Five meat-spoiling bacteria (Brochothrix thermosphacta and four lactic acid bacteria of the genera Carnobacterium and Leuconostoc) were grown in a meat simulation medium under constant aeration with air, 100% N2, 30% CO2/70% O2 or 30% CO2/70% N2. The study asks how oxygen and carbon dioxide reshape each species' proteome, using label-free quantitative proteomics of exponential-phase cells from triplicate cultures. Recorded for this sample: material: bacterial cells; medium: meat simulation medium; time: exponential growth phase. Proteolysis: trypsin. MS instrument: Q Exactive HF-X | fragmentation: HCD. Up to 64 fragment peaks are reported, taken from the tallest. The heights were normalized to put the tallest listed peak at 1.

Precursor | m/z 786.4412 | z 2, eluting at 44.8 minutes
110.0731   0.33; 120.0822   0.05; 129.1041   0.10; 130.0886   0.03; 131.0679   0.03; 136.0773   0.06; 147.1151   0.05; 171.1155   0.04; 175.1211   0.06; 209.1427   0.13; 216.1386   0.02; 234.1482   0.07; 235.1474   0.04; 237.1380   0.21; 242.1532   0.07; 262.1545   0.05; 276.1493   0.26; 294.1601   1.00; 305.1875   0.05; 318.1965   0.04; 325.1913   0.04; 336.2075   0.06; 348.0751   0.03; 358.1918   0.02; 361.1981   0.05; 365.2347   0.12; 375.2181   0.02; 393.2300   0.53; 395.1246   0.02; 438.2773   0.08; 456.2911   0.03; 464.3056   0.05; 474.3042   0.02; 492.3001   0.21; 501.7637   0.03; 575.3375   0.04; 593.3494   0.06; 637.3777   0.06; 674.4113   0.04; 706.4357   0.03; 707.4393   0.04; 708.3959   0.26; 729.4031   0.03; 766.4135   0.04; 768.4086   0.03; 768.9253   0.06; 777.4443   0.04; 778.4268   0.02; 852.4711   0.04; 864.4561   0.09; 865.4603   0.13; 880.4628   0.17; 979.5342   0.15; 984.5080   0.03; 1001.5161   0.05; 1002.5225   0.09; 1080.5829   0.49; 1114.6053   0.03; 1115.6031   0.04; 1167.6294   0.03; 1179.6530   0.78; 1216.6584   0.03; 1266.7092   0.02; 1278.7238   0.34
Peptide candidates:
* GVHVVTVNEYLVSR 0.99
Calculated monoisotopic mass: 1570.8467 Da | Precursor error: +13.4 ppm | Backbone bonds with an ion: 10 of 13 | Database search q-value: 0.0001 | Species: Brochothrix thermosphacta | Residues whose order the peaks leave open: G1-V2, Y10-V12
Peak assignments: 110.07 = imm. H, 129.10 = a2+, 136.08 = imm. Y, 175.12 = y1+, 209.14 = int(VH-CO), 237.14 = int(VH), 262.15 = y2+, 276.15 = b3-H2O+, 294.16 = b3+, 336.21 = int(VHV), 365.23 = a4+, 375.22 = b4-H2O+, 393.23 = b4+, 464.31 = a5+, 492.30 = b5+, 575.34 = b6-H2O+, 593.35 = b6+, 637.38 = y5+, 674.41 = b7-H2O+, 708.40 = y12++, 766.41 = y6+, 880.46 = y7+, 979.53 = y8+, 1080.58 = y9+, 1179.65 = y10+, 1278.72 = y11+
Probably mixed in: IGALTIHPEAYVASK/2 at m/z 785.45, with 147.12 = y1+, 171.12 = b2+, 234.15 = y2+, 242.15 = b3+, 305.19 = y3+, 456.29 = b5+, 706.44 = b7+, 864.46 = y8+, 1001.52 = y9+, 1114.61 = y10+